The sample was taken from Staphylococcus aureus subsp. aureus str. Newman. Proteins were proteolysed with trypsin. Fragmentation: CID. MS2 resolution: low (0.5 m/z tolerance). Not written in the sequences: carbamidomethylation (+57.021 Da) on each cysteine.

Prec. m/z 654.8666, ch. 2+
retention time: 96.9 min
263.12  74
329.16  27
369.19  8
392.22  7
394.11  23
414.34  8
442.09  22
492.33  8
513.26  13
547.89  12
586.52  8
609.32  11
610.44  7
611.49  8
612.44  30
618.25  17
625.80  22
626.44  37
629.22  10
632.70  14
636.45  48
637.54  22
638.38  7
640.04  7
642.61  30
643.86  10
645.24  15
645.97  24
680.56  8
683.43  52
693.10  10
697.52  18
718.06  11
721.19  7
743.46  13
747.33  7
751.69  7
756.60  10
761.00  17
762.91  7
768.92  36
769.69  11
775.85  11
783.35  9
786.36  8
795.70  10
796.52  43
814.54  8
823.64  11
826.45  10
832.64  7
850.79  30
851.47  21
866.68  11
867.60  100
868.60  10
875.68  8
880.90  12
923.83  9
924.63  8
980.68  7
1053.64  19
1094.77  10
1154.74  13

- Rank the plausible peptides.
  DVNIALANELTK[Label:13C(6)15N(2)]
Probability: 99%

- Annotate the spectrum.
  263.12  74 [?]
329.16  27 [b3+]
369.19  8 [y3+]
392.22  7 [?]
394.11  23 [?]
414.34  8 [a4+]
442.09  22 [?]
492.33  8 [?]
513.26  13 [b5+]
547.89  12 [y10++]
586.52  8 [?]
609.32  11 [b6-NH3+]
610.44  7 [?]
611.49  8 [?]
612.44  30 [y5+]
618.25  17 [?]
625.80  22 [?]
626.44  37 [b6+]
629.22  10 [?]
632.70  14 [?]
636.45  48 [?]
637.54  22 [?]
638.38  7 [?]
640.04  7 [?]
642.61  30 [?]
643.86  10 [?]
645.24  15 [?]
645.97  24 [parent-H2O++]
680.56  8 [?]
683.43  52 [y6+]
693.10  10 [?]
697.52  18 [b7+]
718.06  11 [?]
721.19  7 [?]
743.46  13 [?]
747.33  7 [?]
751.69  7 [?]
756.60  10 [?]
761.00  17 [?]
762.91  7 [?]
768.92  36 [?]
769.69  11 [?]
775.85  11 [?]
783.35  9 [?]
786.36  8 [?]
795.70  10 [?]
796.52  43 [y7+]
814.54  8 [?]
823.64  11 [?]
826.45  10 [?]
832.64  7 [?]
850.79  30 [?]
851.47  21 [?]
866.68  11 [?]
867.60  100 [y8+]
868.60  10 [y8+ iso1]
875.68  8 [?]
880.90  12 [?]
923.83  9 [?]
924.63  8 [?]
980.68  7 [y9+]
1053.64  19 [b10+]
1094.77  10 [y10+]
1154.74  13 [b11+]

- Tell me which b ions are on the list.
  b3, b5, b6, b7, b10 and b11.